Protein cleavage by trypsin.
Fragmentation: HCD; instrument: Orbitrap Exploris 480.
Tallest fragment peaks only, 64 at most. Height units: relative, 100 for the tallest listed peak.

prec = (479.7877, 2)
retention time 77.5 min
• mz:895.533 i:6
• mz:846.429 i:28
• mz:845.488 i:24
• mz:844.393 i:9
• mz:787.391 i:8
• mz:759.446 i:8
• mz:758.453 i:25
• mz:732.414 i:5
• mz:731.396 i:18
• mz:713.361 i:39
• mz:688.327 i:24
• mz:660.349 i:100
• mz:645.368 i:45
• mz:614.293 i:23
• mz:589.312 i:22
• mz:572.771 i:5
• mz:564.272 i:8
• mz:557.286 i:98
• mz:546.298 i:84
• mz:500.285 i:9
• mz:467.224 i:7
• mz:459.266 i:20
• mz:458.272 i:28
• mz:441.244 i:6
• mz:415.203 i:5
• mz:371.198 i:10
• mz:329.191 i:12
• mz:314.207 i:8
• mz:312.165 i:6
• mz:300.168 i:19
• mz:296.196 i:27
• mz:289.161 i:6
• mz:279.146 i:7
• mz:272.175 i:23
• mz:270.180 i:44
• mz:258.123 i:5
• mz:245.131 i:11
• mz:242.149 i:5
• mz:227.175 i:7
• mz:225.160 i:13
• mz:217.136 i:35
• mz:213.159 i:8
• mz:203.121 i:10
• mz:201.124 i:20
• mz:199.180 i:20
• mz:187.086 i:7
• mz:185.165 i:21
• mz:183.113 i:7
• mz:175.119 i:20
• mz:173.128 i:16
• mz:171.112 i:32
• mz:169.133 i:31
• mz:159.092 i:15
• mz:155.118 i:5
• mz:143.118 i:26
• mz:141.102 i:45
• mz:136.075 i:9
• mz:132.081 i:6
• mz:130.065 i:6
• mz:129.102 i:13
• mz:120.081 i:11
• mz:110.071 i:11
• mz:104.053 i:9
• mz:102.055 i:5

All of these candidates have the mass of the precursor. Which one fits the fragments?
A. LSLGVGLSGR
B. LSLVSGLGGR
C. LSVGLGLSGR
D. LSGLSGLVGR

Candidate B. Matched b and y ion counts: 6 for A, 9 for B, 4 for C and 4 for D.

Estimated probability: 0.99
Matched peaks: 546.298 is y6, 645.368 is y7, 296.196 is b3-H2O, 758.453 is y8, 845.488 is y9, 201.124 is b2, 175.119 is y1, 459.266 is y5, 173.128 is a2, 314.207 is b3, 183.113 is b2-H2O, 289.161 is y3
Further peaks fit a co-eluting peptide: GLVMPMPGR [z=2] - 171.112 is b2, 270.180 is b3, 329.191 is y3, 557.286 is y5, 688.327 is y6, 787.391 is y7